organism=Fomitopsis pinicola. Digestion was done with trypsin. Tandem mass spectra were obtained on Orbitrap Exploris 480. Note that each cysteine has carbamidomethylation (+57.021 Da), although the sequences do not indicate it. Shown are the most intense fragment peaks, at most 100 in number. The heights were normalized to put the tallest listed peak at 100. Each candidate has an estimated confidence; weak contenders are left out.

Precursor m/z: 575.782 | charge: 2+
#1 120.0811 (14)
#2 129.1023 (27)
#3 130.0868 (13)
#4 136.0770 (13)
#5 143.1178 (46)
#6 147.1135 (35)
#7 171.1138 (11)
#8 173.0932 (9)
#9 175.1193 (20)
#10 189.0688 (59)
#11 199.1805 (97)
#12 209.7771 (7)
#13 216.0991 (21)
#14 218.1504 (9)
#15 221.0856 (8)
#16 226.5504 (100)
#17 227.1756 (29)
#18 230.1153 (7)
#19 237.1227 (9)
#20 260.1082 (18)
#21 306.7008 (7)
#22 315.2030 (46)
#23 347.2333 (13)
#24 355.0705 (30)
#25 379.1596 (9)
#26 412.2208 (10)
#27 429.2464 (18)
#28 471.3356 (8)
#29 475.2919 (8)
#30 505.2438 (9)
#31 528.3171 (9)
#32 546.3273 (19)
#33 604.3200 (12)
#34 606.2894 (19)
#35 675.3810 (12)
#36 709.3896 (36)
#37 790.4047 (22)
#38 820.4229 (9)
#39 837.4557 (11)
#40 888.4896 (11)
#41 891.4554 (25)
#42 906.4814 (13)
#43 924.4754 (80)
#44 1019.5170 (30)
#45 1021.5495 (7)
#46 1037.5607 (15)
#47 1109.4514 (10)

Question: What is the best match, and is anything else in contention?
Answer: MGATDFVNPAK (99%)

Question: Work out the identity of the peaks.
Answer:
imm F 120.0811
y(1)-H2O 129.1023
y(1)-NH3 130.0868
y(1) 147.1135
b(2) 189.0688
y(2) 218.1504
int GAT 230.1153
b(3) 260.1082
y(3) 315.2030
y(4)-NH3 412.2208
y(4) 429.2464
y(5) 528.3171
y(6) 675.3810
y(7) 790.4047
y(8) 891.4554
y(10) 1019.5170
Another precursor seems to contribute: LLSQYAQSLK (2+, m/z 575.83): b(2) 227.1756, y(4) 475.2919, y(5) 546.3273, y(6) 709.3896, y(8) 924.4754, y(9) 1037.5607